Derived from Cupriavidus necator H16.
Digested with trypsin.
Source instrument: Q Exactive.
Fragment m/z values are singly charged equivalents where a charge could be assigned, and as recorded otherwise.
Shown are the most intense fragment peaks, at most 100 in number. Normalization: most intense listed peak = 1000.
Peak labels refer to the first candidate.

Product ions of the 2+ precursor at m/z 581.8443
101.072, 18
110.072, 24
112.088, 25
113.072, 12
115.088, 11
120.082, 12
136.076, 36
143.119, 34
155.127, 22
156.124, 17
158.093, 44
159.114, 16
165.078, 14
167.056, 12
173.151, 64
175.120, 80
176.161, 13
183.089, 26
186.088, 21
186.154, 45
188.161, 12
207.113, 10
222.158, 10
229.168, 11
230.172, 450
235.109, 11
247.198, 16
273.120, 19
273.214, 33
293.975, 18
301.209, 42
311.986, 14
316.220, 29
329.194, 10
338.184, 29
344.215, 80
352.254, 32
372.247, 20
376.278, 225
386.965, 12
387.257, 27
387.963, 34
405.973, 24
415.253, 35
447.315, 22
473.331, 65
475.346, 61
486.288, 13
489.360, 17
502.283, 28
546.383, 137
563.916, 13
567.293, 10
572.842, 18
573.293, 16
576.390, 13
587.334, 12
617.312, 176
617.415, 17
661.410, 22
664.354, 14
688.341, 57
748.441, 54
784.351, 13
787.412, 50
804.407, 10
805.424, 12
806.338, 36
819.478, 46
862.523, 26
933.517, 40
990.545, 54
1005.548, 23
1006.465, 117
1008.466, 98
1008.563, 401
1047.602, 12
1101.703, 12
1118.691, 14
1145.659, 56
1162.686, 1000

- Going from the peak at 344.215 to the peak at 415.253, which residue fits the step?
  The residue matching the gap of 71.038 is alanine (A), residue mass 71.037.

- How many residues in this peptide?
  Peptide length = 7 residues.

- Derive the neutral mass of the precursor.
  1161.674 Da [(m/z − 1.00728) × 2].

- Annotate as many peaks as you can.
  y1 +K(+229.16) (376.278) | y2 +V (475.346) | y3 +A (546.383) | y4 +D (661.410) | y5 +S (748.441) | y6 +A (819.478) | b1 +(+229.16)-N (344.215) | b2 +A (415.253) | b3 +S (502.283) | b4 +D (617.312) | b5 +A (688.341) | b6 +V (787.412) | a1 (316.220) | a2 (387.257) | prec-H2O^2 (572.842) | prec (1162.686) | whole tag (230.172)

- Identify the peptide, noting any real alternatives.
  {"(+229.16)-NASDAVK(+229.16)": 0.99}

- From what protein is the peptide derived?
  Phytanoyl-CoA dioxygenase family protein (H16_B0166, Q0K4V7), residues 235 to 241.

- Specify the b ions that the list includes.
  b1, b2, b3, b4, b5 and b6.

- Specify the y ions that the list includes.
  y1, y2, y3, y4, y5 and y6.